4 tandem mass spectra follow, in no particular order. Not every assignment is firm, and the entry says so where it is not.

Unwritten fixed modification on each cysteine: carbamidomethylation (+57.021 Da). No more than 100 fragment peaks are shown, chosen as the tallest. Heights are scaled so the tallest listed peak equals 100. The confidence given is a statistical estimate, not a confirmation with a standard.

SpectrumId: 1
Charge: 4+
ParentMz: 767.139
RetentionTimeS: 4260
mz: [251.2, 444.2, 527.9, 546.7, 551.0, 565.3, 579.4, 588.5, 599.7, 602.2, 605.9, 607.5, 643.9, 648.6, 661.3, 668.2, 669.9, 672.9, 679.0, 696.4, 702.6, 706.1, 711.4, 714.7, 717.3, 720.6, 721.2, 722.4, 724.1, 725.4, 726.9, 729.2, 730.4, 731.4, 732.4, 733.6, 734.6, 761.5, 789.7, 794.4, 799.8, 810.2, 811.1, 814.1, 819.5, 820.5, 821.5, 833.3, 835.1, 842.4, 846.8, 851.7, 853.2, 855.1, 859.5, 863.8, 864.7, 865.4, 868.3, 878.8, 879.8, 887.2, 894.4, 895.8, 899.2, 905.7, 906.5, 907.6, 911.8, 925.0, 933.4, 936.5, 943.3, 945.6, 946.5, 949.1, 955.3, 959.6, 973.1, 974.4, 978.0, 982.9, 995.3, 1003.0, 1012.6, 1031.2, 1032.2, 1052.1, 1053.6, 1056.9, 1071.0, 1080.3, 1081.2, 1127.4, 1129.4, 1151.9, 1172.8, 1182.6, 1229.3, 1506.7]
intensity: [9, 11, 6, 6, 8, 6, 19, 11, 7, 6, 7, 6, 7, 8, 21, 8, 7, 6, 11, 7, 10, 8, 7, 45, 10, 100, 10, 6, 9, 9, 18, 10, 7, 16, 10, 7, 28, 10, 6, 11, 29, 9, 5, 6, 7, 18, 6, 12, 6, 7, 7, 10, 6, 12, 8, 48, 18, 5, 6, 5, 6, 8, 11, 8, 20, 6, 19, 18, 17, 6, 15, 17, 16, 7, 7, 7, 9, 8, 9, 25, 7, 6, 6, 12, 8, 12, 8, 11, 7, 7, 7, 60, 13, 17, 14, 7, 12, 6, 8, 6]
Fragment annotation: 251.2: b2; 444.2: y4; 551.0: y10++ or b10-H2O++; 579.4: y11++ or b11-H2O++; 588.5: b11++; 607.5: y5; 661.3: b6; 679.0: y13++; 714.7: y14++; 720.6: y21+++; 734.6: b13++; 761.5: y7; 799.8: y16++; 819.5: b15++; 855.1: b16++ or y17-H2O++; 863.8: y17++ or y25+++; 906.5: b8; 936.5: y18-H2O++; 1080.3: y21++
Candidates, best first: {"IHILPSMNPDGYEVAAAQGPNKPGYLVGR as its M+1 isotope": "leaning, 75%", "IHILPSMNPDGYEVAAAQ(+0.98)GPNKPGYLVGR": "doubtful, 10%"}
The 1 Da shift has two readings: isotope or deamidation.

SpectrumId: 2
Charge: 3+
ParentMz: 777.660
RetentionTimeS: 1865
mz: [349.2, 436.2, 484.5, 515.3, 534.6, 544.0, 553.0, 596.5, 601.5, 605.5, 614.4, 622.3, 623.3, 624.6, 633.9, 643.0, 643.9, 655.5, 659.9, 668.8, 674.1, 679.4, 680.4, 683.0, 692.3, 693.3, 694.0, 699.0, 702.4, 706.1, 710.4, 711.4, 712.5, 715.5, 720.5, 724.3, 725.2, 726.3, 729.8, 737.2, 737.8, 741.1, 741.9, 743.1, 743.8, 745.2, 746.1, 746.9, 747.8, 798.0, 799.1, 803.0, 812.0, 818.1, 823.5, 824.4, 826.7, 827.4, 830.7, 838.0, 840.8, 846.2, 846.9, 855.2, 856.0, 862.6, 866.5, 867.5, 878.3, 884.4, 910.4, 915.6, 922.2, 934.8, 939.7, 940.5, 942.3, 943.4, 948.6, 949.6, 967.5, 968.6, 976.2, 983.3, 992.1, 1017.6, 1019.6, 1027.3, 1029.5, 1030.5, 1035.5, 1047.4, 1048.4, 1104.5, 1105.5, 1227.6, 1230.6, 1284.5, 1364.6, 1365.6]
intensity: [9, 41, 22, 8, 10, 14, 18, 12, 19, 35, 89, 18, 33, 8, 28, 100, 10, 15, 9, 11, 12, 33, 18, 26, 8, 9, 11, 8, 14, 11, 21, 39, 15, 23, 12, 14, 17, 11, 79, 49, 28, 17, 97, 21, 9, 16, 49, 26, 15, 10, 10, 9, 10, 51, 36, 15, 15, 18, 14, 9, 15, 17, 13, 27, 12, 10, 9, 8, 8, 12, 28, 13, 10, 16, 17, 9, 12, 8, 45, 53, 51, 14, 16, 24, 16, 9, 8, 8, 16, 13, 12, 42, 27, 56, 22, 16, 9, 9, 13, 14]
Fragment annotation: 349.2: y3; 436.2: y4; 484.5: y10++; 553.0: b12++; 601.5: b13++; 614.4: y12++; 622.3: y5; 679.4: y6; 680.4: y6 isotope; 683.0: b14++; 711.4: b15++; 823.5: y8; 824.4: y8 isotope; 910.4: y9; 948.6: b20++; 967.5: y10; 968.6: y10 isotope; 992.1: b21++; 1035.5: b11 or b22++; 1104.5: b12; 1105.5: b12 isotope; 1227.6: y12; 1364.6: b14
Candidates, best first: {"HGSGSGQSSSYS(-18.01)PYGSGSGWSSSR": "doubtful, 10%", "HGSGSGQSS(-18.01)SYSPYGSGSGWSSSR": "doubtful, 10%", "HGSGSGQSSS(-18.01)YSPYGSGSGWSSSR": "doubtful, 10%"}
The peaks do not settle the modification site.

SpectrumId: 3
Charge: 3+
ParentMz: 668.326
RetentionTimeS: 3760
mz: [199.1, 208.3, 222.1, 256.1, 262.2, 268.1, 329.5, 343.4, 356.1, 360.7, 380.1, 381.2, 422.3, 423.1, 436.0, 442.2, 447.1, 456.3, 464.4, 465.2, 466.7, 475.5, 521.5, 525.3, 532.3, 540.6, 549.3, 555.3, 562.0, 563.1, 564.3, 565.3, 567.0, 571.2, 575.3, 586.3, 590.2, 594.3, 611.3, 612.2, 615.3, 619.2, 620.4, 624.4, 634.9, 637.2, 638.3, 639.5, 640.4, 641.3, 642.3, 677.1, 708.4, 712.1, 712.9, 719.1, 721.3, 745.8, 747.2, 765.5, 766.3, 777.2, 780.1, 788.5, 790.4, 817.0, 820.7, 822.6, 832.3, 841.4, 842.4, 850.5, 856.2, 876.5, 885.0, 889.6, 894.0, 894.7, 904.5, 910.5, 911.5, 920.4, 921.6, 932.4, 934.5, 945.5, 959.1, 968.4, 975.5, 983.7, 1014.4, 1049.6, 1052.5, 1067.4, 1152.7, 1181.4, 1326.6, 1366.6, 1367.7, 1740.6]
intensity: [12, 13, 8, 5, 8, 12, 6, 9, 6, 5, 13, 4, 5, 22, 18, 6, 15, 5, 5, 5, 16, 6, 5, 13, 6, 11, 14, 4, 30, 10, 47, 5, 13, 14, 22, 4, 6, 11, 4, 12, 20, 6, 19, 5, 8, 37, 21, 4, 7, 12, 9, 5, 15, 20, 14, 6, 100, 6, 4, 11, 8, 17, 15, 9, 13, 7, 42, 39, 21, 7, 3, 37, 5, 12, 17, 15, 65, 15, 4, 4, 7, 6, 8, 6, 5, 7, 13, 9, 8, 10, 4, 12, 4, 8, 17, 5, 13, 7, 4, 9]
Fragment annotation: 199.1: b2-H2O; 262.2: y2; 436.0: a4 or b8++; 456.3: y4-H2O; 525.3: y9++; 567.0: y10++; 615.3: y11++; 620.4: y5-NH3; 637.2: y5; 677.1: b6; 708.4: y6; 721.3: y13++; 765.5: b14++; 822.6: y7; 841.4: y15-H2O++; 850.5: y15++; 885.0: y16-H2O++; 894.0: y16++; 932.4: y8-H2O; 1049.6: y9; 1181.4: b11; 1326.6: y12; 1366.6: b13; 1367.7: b13 isotope
Candidates, best first: {"DTSCVNPPT(-18.01)VQNAYIVSR": "fairly confident, 85%"}

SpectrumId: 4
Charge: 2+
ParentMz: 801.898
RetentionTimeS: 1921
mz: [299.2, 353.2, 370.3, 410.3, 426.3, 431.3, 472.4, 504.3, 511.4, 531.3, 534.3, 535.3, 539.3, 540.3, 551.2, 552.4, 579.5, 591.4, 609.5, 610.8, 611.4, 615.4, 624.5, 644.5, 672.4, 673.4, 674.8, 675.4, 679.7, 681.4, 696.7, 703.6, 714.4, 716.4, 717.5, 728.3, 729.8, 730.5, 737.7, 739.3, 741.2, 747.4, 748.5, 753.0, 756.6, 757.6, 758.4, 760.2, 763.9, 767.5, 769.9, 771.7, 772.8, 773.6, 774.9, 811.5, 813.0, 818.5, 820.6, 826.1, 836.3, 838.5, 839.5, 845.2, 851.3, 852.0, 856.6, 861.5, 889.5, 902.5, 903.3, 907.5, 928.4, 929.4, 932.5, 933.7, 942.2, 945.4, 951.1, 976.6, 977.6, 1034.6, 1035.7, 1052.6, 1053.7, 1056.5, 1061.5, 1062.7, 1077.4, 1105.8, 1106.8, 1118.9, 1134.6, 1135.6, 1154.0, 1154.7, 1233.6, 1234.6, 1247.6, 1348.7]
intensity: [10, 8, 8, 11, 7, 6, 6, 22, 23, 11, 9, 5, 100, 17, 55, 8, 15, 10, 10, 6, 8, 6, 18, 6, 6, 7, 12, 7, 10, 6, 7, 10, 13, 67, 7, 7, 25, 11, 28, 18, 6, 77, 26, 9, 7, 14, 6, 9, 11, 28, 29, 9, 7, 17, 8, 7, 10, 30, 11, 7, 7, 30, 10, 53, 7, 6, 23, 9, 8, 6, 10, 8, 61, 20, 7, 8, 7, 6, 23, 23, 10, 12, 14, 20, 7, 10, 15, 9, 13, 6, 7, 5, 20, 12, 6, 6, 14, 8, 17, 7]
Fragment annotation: 299.2: b3; 353.2: b4-NH3; 370.3: b4; 534.3: y5-NH3; 539.3: y11++; 551.2: y5; 552.4: y5 isotope; 609.5: b7-H2O; 714.4: b8; 747.4: y7; 748.5: y7 isotope; 767.5: b9-H2O; 818.5: y8; 838.5: b10-H2O; 856.6: b10; 889.5: y9; 976.6: y10; 977.6: y10 isotope; 1034.6: b12-H2O; 1052.6: b12; 1053.7: b12 isotope; 1134.6: y12; 1135.6: y12 isotope; 1233.6: y13; 1234.6: y13 isotope
Candidates, best first: {"VQAAVGTSAAPVPSD(-18.01)NH": "leaning, 80%", "VQAAVGTSAAPVPS(-18.01)DNH": "doubtful, 5%"}
The peaks do not settle the modification site.

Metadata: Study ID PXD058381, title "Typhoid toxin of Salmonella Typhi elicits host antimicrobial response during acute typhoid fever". Species: Homo sapiens. Proteins were proteolysed with trypsin. Spectra from LTQ Orbitrap Elite, fragmentation method CID. The fragment scans are low resolution (about ±0.5 m/z).